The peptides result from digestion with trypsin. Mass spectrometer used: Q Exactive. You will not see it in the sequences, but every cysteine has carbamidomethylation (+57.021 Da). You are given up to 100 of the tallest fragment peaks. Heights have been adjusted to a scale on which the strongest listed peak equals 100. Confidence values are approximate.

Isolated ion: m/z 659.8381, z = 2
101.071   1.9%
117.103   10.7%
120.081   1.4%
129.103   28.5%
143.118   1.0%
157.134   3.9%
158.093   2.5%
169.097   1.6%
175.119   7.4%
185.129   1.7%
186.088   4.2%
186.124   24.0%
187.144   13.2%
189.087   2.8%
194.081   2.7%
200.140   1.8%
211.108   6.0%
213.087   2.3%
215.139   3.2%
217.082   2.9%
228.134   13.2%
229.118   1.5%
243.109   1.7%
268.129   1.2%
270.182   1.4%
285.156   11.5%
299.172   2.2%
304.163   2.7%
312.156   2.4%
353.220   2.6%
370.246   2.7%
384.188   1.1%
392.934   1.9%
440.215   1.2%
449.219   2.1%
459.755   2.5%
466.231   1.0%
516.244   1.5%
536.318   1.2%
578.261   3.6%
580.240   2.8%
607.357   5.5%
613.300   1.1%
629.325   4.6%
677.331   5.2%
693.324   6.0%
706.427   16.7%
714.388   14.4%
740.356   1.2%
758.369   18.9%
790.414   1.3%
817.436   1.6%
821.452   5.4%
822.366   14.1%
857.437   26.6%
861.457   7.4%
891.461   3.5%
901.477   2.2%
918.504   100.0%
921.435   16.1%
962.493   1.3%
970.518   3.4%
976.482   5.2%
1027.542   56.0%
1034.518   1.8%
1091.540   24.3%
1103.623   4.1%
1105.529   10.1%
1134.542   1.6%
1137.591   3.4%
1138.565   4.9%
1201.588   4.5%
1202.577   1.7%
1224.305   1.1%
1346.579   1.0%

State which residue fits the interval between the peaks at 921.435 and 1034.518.
The gap comes to 113.083. The residue that fits is leucine or isoleucine (L/I), residue mass 113.084.

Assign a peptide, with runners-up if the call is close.
#1 VQGLVEIM[+15.9949]EER (99%)

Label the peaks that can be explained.
101.071 immonium Q | 158.093 y1-NH3 | 175.119 y1 | 200.140 a2 | 211.108 b2-NH3 | 228.134 b2 | 268.129 b3-NH3 | 270.182 int GLV | 285.156 b3 | 299.172 int QGL | 304.163 y2 | 516.244 y4-CH4SO | 580.240 y4 | 629.325 y5-CH4SO | 693.324 y5 | 758.369 y6-CH4SO | 822.366 y6 | 857.437 y7-CH4SO | 921.435 y7 | 970.518 y8-CH4SO | 1027.542 y9-CH4SO | 1034.518 y8 | 1091.540 y9 | 1201.588 y10-H2O | 1202.577 y10-NH3
Probable second peptide in the scan: SEGKPDVATFLR (2+, m/z 660.35): 217.082 b2 | 536.318 y4 | 607.357 y5 | 706.427 y6 | 821.452 y7 | 918.504 y8 | 1103.623 y10